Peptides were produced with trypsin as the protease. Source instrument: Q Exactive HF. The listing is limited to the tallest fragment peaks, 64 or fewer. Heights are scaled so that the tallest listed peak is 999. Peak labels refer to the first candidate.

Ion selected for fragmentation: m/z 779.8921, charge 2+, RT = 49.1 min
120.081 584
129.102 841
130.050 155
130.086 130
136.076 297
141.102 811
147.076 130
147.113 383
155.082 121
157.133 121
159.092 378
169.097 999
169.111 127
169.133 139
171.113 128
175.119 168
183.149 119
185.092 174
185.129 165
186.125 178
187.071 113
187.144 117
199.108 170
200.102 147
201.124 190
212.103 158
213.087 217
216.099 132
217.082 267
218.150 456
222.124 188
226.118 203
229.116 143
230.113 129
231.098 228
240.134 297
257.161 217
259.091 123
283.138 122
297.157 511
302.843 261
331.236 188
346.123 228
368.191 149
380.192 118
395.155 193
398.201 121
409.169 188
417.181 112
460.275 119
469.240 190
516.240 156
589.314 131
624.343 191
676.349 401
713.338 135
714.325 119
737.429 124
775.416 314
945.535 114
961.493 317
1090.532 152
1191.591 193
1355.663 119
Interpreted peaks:
129.102  y1-H2O
130.086  y1-NH3
141.102  a2
147.113  y1
157.133  internal-LA-CO
159.092  immonium W
169.097  b2
185.129  internal-LA
200.102  internal-AQ
201.124  y2-NH3
212.103  internal-QT-H2O
213.087  internal-TE-H2O
217.082  internal-SE
218.150  y2
222.124  b3-H2O
230.113  internal-QT
231.098  internal-TE
240.134  b3
259.091  internal-EE
297.157  internal-PAQ
331.236  y3
346.123  internal-SEE
368.191  b4
398.201  internal-PAQT
460.275  y4
469.240  b5
589.314  y5
676.349  y6
775.416  y7
961.493  y8
1090.532  y9
1191.591  y10
Best match: APAQTEWVSEELAK (almost certain, 99%)
Modifications: none | Monoisotopic mass: 1557.7675 Da | Precursor error: +1.4 ppm | Cleavages seen: 12 of 13 | Precursor neutral mass: 1557.770 Da | Order not shown by the fragments: A1-P2